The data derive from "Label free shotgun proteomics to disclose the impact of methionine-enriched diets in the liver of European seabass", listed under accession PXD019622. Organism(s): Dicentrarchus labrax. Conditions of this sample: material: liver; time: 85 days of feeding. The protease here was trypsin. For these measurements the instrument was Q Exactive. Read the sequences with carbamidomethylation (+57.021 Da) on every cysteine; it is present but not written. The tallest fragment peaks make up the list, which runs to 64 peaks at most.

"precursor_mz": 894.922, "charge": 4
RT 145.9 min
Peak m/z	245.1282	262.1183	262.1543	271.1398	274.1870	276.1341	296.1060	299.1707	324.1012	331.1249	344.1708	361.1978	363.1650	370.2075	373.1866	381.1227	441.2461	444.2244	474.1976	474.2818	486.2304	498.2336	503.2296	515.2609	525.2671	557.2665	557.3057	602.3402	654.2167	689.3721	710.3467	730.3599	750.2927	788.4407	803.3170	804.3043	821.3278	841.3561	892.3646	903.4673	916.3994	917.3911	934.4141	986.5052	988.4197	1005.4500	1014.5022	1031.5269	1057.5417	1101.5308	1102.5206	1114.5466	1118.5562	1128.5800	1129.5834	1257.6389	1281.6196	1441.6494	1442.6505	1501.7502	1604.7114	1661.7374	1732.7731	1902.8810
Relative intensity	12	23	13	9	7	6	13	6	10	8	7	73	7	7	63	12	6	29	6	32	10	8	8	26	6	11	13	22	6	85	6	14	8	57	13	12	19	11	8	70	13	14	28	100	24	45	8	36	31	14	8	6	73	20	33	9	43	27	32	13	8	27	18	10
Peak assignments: {"y2 +WR": 361.20, "y3 +I": 474.28, "y4 +Q": 602.34, "y5 +S": 689.37, "y6 +V": 788.44, "y7 +D": 903.47, "y8 +Q": 1031.53, "y10 +YS": 1281.62, "y11 +C": 1441.65, "y12 +Y": 1604.71, "y13 +G": 1661.74, "y14 +A": 1732.77, "y16 +GL": 1902.88, "b2 +FN": 262.12, "b3 +T": 363.17, "b6 +EEE": 750.29, "b7 +A": 821.33, "b8 +L": 934.41, "b9 +A": 1005.45, "y2-NH3": 344.17, "y8-NH3": 1014.50, "b4-H2O": 474.20, "b7-H2O": 803.32, "b7-NH3": 804.30, "b8-H2O": 916.40, "b8-NH3": 917.39, "b9-NH3": 988.42, "NVG internal": 271.14, "YC-CO internal": 296.11, "IAN internal": 299.17, "YC internal": 324.10, "SQD internal": 331.12, "AIAN internal": 370.21, "GYC internal": 381.12, "SQIW internal": 515.26, "y11 isotope": 1442.65}
Assignment: FNTEEEALAIANASNVGLAGYCYSQDVSQIWR (confident)
Modified residues: only the fixed ones
Chemical formula: C156H234N42O53S
Calculated mass: 3575.6627 Da
Bonds covered: 19 of 31
Observed mass: 3575.659 Da